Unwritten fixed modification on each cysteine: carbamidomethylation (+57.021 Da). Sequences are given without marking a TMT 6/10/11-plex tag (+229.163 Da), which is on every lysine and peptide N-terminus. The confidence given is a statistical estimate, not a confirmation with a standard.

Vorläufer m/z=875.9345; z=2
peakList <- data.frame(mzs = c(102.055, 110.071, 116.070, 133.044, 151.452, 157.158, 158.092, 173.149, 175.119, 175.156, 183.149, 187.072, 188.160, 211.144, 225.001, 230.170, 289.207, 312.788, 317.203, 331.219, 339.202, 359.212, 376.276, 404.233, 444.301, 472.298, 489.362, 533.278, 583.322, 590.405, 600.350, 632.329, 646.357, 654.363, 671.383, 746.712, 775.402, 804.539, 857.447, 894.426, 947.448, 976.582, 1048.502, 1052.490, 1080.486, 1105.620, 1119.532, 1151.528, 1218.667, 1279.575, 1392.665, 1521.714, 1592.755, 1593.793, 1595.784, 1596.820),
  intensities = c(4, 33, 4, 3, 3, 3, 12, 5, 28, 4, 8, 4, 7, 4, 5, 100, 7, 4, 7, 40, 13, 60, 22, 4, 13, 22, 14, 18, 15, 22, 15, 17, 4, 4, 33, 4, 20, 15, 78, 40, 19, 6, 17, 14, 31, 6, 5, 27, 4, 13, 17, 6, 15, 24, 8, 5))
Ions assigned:
* 175.119 = y1 +R
* 600.350 = y5
* 671.383 = y6 +A
* 857.447 = y8 +GE
* 1119.532 = y10 +FD
* 1279.575 = y11 +C
* 1392.665 = y12 +I
* 359.212 = b1 +E
* 472.298 = b2 +I
* 632.329 = b3 +C
* 894.426 = b5 +FD
* 1080.486 = b7 +GE
* 1151.528 = b8 +A
* 158.092 = y1-NH3
* 583.322 = y5-NH3
* 654.363 = y6-NH3
* 331.219 = a1
* 444.301 = a2
* 1052.490 = a7
* 183.149 = int. PL-CO
* 187.072 = int. GE
* 211.144 = int. PL
* 339.202 = int. PLQ
* 102.055 = Imm-E
* 133.044 = Imm-C(cam)
* 230.170 = whole tag
First choice: EICFDGEAPLQSR
Conf.: high, 99%
Precursor error: -0.8 ppm; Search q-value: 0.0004; Source protein: Non-receptor tyrosine-protein kinase TYK2 (TYK2, P29597); Location: 806-818; Organism: Homo sapiens; Specificity: one end was not made by the enzyme; Residues whose order the peaks leave open: F4-D5, G6-E7, P9-S12

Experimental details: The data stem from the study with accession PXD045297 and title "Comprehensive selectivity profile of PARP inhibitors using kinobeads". The sample was obtained from Homo sapiens. The sample: material: lysate mix of HEK293, K-562, HepG2 cells and placenta; method: kinobeads pull-down, TMT labelled. The enzyme used for digestion was trypsin.